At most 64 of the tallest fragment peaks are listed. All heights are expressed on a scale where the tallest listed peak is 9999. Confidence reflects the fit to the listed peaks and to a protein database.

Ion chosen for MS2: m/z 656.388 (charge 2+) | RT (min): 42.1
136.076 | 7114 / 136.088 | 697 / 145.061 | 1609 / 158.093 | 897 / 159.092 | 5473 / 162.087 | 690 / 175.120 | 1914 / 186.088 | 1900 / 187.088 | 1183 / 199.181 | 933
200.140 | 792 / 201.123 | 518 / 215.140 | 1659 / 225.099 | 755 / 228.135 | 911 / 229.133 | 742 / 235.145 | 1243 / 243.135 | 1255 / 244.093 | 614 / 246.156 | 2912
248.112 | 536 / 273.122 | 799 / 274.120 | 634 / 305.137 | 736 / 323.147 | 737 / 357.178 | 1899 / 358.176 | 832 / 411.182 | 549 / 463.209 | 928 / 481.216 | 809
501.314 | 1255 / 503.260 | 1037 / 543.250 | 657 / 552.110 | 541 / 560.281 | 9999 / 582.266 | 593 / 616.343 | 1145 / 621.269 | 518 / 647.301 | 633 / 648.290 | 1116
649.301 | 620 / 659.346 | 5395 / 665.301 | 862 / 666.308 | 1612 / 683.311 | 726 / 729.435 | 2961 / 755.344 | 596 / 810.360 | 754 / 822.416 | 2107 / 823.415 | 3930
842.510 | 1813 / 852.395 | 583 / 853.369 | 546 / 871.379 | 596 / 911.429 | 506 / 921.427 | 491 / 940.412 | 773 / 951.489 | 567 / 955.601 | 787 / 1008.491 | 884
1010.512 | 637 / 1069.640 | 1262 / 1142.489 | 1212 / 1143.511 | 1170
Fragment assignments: 158.093 [y1-NH3], 175.120 [y1], 215.140 [a2], 243.135 [b2], 357.178 [b3], 501.314 [y4], 616.343 [y5], 729.435 [y6], 842.510 [y7], 955.601 [y8], 1069.640 [y9]
Peptide: IENLILDVLNR, 99%
Modifications: none | Calculated mass: 1310.7558 Da | Share of listed intensity explained: 18% | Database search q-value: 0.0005 | Measured neutral mass: 1310.761 Da | Stretches of unproven order: I1-E2, V8-N10
Another precursor seems to contribute: NAHSATTWSGQYVGGAEAR (3+), giving 186.088 [b2], 246.156 [y2], 323.147 [b3], 481.216 [b5], 503.260 [y5], 560.281 [y6], 582.266 [b6], 659.346 [y7], 683.311 [b7], 822.416 [y8]

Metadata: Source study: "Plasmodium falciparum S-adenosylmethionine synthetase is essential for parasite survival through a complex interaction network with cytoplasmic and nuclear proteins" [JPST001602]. Conditions of this sample: organism: Plasmodium falciparum; strain: NF54; extract: streptavidin pull-down of biotinylated proteins; method: nanoLC-MS/MS Orbitrap Exploris 480 DDA positive mode. Proteins were digested with trypsin. MS2 fragmentation method: HCD.